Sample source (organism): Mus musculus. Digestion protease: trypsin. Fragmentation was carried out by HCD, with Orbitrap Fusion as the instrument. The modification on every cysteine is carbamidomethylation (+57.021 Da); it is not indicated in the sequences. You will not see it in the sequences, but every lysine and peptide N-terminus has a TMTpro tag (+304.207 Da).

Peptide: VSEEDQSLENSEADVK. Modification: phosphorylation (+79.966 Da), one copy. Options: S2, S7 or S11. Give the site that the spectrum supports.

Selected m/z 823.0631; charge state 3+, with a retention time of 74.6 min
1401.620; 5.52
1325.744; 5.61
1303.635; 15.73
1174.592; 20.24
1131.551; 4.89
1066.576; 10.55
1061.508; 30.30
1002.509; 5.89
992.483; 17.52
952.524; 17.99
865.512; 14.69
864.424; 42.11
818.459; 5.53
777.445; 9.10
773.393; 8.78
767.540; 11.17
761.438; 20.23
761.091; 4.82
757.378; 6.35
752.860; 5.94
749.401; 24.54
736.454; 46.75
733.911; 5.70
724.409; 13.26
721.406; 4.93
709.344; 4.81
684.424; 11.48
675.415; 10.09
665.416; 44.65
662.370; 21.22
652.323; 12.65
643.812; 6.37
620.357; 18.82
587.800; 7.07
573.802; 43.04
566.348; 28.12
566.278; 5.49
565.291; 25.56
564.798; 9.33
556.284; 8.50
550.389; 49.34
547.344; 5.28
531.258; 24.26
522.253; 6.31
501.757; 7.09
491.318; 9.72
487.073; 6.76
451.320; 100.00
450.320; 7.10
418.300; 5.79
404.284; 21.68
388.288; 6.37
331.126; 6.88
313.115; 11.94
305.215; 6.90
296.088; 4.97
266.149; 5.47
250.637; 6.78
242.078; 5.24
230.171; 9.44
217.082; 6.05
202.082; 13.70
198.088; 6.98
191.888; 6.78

The modification lies on S7, hence VSEEDQS(ph)LENSEADVK. S7 accounts for y6 at 952.524, y7 at 1066.576 and b9 at 1401.620, which S11 cannot do. A fit to b3 at 620.357, b4 at 749.401 and b5 at 864.424 is obtained with S7 and not with S2.

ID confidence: confident
Marked peaks: 451.320: y1 | 550.389: y2 | 736.454: y4 | 665.416: y3 | 864.424: b5 | 1061.508: b7-H3PO4 | 749.401: b4 | 404.284: b1 | 1174.592: b8-H3PO4 | 620.357: b3 | 952.524: y6 | 992.483: b6 | 1303.635: b9-H3PO4 | 202.082: internal NS | 313.115: internal ENS-H2O | 1066.576: y7 | 491.318: b2 | 305.215: whole tag | 331.126: internal ENS | 217.082: internal SE | 1401.620: b9 | 721.406: a4